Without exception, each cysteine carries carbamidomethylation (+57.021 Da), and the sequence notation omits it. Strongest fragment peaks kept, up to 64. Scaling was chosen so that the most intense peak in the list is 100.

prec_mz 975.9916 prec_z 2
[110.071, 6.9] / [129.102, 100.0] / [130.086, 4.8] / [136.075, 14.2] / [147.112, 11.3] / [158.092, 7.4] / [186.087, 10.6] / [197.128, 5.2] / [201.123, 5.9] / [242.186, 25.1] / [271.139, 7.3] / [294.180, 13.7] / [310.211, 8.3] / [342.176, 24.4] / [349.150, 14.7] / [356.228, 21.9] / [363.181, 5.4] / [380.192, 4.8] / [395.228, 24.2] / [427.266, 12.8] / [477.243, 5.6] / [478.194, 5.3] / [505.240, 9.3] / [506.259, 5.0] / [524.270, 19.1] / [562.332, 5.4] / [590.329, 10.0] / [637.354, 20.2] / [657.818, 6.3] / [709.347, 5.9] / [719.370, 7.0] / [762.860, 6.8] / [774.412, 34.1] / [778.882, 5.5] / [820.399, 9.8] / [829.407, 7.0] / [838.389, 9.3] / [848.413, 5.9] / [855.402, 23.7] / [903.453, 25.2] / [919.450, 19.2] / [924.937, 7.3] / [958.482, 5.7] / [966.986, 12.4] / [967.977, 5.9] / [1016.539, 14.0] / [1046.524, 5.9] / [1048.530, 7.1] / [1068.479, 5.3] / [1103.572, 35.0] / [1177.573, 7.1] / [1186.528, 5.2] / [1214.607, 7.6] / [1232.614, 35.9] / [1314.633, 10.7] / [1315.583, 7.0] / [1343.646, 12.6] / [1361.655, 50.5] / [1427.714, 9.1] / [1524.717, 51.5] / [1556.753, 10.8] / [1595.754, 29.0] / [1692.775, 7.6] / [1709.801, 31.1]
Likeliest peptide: LKNAYEESLEHLETFK (99%)
Mods: none
Formula: C88H135N21O29
Theoretical neutral mass: 1949.9735 Da
Precursor mass error: -2.5 ppm
Backbone bonds with an ion: 15 of 15
Observed mass: 1949.969 Da
Residues the ladder does not order: none
Labelled peaks: 110.07 = H immonium, 129.10 = y1-H2O, 130.09 = y1-NH3, 136.08 = Y immonium, 147.11 = y1, 158.09 = internal NA-CO, 186.09 = internal NA, 201.12 = internal SL, 242.19 = b2, 294.18 = y2, 349.15 = internal NAY, 356.23 = b3, 380.19 = internal LEH, 395.23 = y3, 427.27 = b4, 477.24 = internal KNAY, 478.19 = internal NAYE, 506.26 = y4-H2O, 524.27 = y4, 562.33 = a5, 590.33 = b5, 637.35 = y5, 657.82 = b11(2+), 719.37 = b6, 762.86 = y12(2+), 774.41 = y6, 778.88 = b13(2+), 820.40 = b14-H2O(2+), 829.41 = b14(2+), 848.41 = b7, 855.40 = y14(2+), 903.45 = y7, 919.45 = y15(2+), 966.99 = precursor-H2O(2+), 1016.54 = y8, 1048.53 = b9, 1103.57 = y9, 1177.57 = b10, 1214.61 = y10-H2O, 1232.61 = y10, 1314.63 = b11, 1343.65 = y11-H2O, 1361.66 = y11, 1427.71 = b12, 1524.72 = y12, 1556.75 = b13, 1595.75 = y13, 1692.78 = y14-NH3, 1709.80 = y14

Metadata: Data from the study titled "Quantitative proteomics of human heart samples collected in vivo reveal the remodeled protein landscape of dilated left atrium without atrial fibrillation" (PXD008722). Taxonomy: Homo sapiens. Recorded for this sample: material: right atrium biopsy; clinical group: mitral valve regurgitation; fraction: 12. Peptides were generated by digestion with trypsin. The fragmentation method was HCD, and the measurements were made on Q Exactive.